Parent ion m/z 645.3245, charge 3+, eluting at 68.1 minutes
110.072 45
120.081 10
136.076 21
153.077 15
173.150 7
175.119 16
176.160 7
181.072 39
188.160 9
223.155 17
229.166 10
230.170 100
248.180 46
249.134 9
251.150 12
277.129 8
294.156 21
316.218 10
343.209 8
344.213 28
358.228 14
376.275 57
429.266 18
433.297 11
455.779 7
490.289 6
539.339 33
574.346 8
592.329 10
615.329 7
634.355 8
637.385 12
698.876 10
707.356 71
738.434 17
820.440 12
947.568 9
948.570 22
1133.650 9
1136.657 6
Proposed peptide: (tmt)-QAYDLQSDNMYK(tmt) - 0.99
Mods: a TMT 6/10/11-plex tag on the N-terminus and a TMT 6/10/11-plex tag on K12
Chemical formula: C79[13C]8H134N18[15N]2O27S
Precursor error: -7.3 ppm
Intensity explained: 43%
Backbone bonds with an ion: 7 of 11
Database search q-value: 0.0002
Protein: Nebulin (NEB, F6U1P4)
Species: Equus caballus
Order taken from the database: Q6-M10
Fragment annotation:
y1 +K(tmt)	376.275
y2 +Y	539.339
b1 +(tmt)-Q	358.228
b2 +A	429.266
b3 +Y	592.329
b4 +D	707.356
b5 +L	820.440
imm. Y	136.076
intact tag	230.170

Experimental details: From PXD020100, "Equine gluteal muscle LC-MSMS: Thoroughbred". Sample source (organism): Equus caballus. Sample conditions: strain: Thoroughbred; material: gluteus medius muscle; mixed groups: 5 RER-susceptible and 5 control horses in one TMT11 multiplex. Enzyme used for proteolysis: trypsin. Instrument used: Q Exactive HF.